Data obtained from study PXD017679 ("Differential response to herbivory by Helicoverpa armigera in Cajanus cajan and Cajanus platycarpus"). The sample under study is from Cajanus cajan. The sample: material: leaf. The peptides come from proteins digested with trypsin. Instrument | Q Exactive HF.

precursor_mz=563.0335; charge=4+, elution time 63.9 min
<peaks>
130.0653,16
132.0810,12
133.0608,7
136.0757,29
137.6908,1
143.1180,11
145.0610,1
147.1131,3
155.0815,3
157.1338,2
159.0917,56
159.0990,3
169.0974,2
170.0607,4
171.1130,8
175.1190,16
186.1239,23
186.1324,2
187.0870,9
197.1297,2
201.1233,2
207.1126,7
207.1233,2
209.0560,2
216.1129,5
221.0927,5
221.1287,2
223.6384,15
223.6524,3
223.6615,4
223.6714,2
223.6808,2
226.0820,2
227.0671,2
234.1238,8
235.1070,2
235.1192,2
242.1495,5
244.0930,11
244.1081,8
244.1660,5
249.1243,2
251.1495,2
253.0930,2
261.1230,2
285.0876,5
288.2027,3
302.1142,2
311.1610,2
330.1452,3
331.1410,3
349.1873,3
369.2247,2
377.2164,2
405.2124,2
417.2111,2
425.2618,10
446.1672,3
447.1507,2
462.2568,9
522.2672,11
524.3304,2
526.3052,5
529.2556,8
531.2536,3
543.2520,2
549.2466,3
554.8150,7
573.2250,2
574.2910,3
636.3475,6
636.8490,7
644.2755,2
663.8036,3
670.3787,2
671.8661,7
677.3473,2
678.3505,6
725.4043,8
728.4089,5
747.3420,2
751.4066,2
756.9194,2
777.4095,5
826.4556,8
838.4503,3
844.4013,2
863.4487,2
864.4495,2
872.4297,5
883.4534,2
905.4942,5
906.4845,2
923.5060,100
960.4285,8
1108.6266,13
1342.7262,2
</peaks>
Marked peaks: y8 = 923.5060; Imm-W = 159.0917; Imm-Y = 136.0757; GK internal = 186.1239; y1 = 175.1190; y10 = 1108.6266; GI-CO internal = 143.1180; DQ internal = 244.0930; y3 = 425.2618; y8(2+) = 462.2568; y6 = 725.4043; GI internal = 171.1130; y7 = 826.4556; GW internal = 244.1081; b9-H2O = 960.4285; y10(2+) = 554.8150; AY-CO internal = 207.1126; y11(2+) M+1 = 636.8490; y12(2+) = 671.8661; y11(2+) = 636.3475; y8-H2O = 905.4942; y9(2+) = 526.3052; YG internal = 221.0927; y13(2+) = 728.4089; GW-CO internal = 216.1129; GIA internal = 242.1495; b3 = 331.1410; b4 = 446.1672; YGK internal = 349.1873; y15(2+) = 838.4503; y2 = 288.2027; b12(2+) = 663.8036; y8-NH3 = 906.4845; y4 = 524.3304; y14(2+) = 756.9194; AY internal = 235.1070; WD internal = 302.1142; y12 = 1342.7262; HI internal = 251.1495; YGIA internal = 405.2124; b2 = 145.0610
Leading candidate: SGWDQYGIAYGKPTSNVHIR [99%]
Modified residues: none; Matched intensity: 67%; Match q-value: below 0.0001; Protein match: Polygalacturonase (KK1_006898, A0A151U4R6); Order taken from the database: S1-G2, S15-N16